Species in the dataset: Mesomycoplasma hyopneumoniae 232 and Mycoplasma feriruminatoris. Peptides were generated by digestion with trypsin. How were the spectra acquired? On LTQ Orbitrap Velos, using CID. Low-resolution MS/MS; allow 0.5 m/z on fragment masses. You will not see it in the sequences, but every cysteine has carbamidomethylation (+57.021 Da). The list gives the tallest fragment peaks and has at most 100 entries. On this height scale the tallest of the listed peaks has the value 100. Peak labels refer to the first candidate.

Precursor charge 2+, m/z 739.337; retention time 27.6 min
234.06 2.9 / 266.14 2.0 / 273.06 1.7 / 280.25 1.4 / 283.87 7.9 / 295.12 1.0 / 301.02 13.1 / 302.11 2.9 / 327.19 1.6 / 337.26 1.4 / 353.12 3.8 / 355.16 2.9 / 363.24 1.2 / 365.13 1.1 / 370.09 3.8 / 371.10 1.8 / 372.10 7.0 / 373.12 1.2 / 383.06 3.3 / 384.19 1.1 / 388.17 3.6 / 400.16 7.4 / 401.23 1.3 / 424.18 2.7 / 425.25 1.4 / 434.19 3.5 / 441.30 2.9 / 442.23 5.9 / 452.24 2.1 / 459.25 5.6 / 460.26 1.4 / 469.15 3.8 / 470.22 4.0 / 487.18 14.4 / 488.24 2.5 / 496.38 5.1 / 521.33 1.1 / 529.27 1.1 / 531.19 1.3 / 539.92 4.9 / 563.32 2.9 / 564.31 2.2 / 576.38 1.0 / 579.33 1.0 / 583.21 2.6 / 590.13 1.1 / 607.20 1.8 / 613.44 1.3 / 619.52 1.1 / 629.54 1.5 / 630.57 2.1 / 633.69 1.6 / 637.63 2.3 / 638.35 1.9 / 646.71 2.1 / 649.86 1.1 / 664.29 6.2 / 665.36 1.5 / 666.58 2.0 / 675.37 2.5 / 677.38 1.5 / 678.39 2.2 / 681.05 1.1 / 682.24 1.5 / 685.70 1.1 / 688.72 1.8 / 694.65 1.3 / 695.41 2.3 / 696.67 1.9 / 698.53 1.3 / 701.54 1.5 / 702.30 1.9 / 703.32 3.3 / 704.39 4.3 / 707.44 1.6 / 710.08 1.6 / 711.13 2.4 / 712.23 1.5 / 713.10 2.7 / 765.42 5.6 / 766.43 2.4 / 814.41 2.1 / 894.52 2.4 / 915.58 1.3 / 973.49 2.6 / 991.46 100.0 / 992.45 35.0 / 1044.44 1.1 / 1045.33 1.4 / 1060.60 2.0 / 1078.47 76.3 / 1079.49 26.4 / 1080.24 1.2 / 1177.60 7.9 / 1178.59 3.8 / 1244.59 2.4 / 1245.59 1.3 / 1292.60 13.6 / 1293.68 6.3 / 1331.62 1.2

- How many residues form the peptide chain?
  It has 14 residues.

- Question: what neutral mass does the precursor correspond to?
  From (m/z − 1.00728) × 2 we get 1476.659 Da.

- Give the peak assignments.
  y2 234.06; b3 301.02; a4 372.10; b4 400.16; b4 isotope 401.23; y4 434.19; a5 459.25; b5-H2O 469.15; b5-NH3 470.22; b5 487.18; b5 isotope 488.24; y9 2+ 496.38; y10 2+ 539.92; y5 563.32; y6 664.29; y6 isotope 665.36; b7-H2O 695.41; y7 765.42; y7 isotope 766.43; b8 814.41; y8 894.52; y9-H2O 973.49; y9 991.46; y9 isotope 992.45; y10 1078.47; y10 isotope 1079.49; y11 1177.60; y11 isotope 1178.59; b12 1244.59; b12 isotope 1245.59; y12 1292.60; y12 isotope 1293.68

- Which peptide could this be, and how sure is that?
  #1 GQDVSPETTEAESK: confident, 99%